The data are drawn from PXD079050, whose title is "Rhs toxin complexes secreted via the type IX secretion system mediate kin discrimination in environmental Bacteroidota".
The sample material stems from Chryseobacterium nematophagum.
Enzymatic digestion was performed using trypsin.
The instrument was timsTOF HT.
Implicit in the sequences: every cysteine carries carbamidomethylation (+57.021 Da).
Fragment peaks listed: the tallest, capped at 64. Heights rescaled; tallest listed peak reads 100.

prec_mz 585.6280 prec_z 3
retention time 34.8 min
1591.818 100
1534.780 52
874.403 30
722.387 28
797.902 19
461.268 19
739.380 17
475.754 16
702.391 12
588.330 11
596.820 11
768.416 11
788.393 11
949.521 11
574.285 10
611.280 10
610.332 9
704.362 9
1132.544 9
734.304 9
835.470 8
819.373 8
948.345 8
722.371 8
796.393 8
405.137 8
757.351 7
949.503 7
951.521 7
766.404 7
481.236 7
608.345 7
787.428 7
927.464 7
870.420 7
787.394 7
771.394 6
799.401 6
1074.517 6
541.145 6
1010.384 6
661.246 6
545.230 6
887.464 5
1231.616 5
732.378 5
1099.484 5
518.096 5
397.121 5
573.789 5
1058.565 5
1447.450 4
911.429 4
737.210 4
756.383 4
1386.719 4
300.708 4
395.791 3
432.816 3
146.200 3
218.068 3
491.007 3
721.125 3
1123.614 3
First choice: YGGGDLDKNLNFVNTK
ID confidence: near certain, 99%
Mods: none
Chemical formula: C77H119N21O26
Theoretical neutral mass: 1753.8635 Da
Error: -0.8 ppm
Matched intensity: 43%
Bonds covered: 9 of 15
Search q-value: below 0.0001
Neutral mass: 1753.862 Da
Interpreted peaks:
y4 461.268
b6-H2O 545.230
y10^2+ 596.820
y5 608.345
y6-H2O 704.362
y6 722.387
y13^2+ 739.380
y15-H2O^2+ 787.394
y15^2+ 796.393
y7 835.470
y8 949.503
y14 1534.780
y15 1591.818